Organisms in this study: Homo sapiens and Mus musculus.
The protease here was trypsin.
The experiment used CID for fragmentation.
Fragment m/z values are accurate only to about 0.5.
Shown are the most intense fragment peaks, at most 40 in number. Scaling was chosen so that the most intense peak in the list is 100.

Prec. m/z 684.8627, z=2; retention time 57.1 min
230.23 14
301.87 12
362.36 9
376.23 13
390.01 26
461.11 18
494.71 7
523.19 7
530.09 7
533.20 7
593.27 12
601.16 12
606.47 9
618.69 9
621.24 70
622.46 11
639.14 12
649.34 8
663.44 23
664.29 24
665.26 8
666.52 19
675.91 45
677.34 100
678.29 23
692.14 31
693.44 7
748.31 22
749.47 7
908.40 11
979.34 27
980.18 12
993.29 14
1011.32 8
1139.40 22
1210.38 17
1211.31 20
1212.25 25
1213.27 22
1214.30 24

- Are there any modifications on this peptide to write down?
  Yes, this peptide carries a TMT 6/10/11-plex tag on the N-terminus, carbamidomethylation on C1, carbamidomethylation on C3 and a TMT 6/10/11-plex tag on K8.

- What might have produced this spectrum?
  (+229.16)-C(+57.02)AC(+57.02)APGFK(+229.16)
Probability: 99%

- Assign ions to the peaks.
  y4+ = 677.34 | b3+ = 621.24 | precursor-H2O++ = 675.91 | b4+ = 692.14 | y7+ = 979.34 | b1+ = 390.01 | y4+ isotope = 678.29 | y5+ = 748.31 | b2+ = 461.11 | b7+ = 993.29 | y1+ = 376.23 | a3+ = 593.27 | y7+ isotope = 980.18 | y6+ = 908.40 | y5+ isotope = 749.47 | y2+ = 523.19

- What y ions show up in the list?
  y1, y2, y4, y5, y6 and y7.

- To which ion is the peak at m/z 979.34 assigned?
  Assignment for m/z 979.34: y7+, i.e. the last 7 residues (ACAPGFK), charge 1+.

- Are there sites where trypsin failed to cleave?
  There are none.

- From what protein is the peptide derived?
  Multiple epidermal growth factor-like domains protein 10 (Megf10, Q6DIB5, Mus musculus), residues 428 to 435.